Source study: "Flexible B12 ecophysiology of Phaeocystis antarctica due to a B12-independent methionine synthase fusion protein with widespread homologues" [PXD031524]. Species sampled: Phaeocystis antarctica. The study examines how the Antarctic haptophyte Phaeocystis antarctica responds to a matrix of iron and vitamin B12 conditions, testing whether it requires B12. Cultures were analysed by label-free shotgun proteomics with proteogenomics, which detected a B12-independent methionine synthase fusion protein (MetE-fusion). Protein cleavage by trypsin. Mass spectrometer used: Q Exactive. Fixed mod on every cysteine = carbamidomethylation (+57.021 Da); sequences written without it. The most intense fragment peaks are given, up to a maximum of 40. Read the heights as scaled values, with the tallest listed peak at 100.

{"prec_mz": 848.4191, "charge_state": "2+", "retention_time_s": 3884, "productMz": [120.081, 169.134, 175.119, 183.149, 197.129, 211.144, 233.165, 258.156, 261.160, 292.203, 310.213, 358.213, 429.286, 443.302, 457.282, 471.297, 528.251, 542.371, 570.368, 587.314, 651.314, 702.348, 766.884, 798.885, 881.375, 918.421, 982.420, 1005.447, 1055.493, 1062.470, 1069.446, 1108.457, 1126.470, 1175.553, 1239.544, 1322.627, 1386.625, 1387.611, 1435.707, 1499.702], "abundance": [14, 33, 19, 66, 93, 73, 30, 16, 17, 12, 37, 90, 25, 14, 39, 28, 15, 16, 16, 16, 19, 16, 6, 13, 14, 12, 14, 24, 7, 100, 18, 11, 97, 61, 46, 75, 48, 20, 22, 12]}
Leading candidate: VPIFLGSTDDVTEM[Oxidation]R
Est. probability: 99%
Error: +3.0 ppm; Explained intensity: 95%; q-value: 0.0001; Protein: fructose-bisphosphatase (PANT1444_LOCUS13272, A0A7S0EVS8); Residues: 210-224; Taxon: Phaeocystis antarctica; Observed mass: 1694.824 Da; Residues whose order the peaks leave open: V11-M14
What each peak is:
| m/z | ion |
|---|---|
| 120.081 | imm(F) |
| 169.134 | a2 |
| 175.119 | y1 |
| 183.149 | internal PI-CO |
| 197.129 | b2 |
| 211.144 | internal PI |
| 233.165 | internal IF-CO |
| 258.156 | y2-CH4SO |
| 261.160 | internal IF |
| 292.203 | b3-H2O |
| 310.213 | b3 |
| 358.213 | internal PIF |
| 429.286 | a4 |
| 457.282 | b4 |
| 471.297 | internal PIFL |
| 542.371 | a5 |
| 570.368 | b5 |
| 587.314 | y5-CH4SO |
| 651.314 | y5 |
| 766.884 | y14-CH4SO(2+) |
| 798.885 | y14(2+) |
| 881.375 | y7 |
| 918.421 | y8-CH4SO |
| 982.420 | y8 |
| 1005.447 | y9-CH4SO |
| 1062.470 | y10-CH4SO |
| 1069.446 | y9 |
| 1108.457 | y10-H2O |
| 1126.470 | y10 |
| 1175.553 | y11-CH4SO |
| 1239.544 | y11 |
| 1322.627 | y12-CH4SO |
| 1386.625 | y12 |
| 1435.707 | y13-CH4SO |
| 1499.702 | y13 |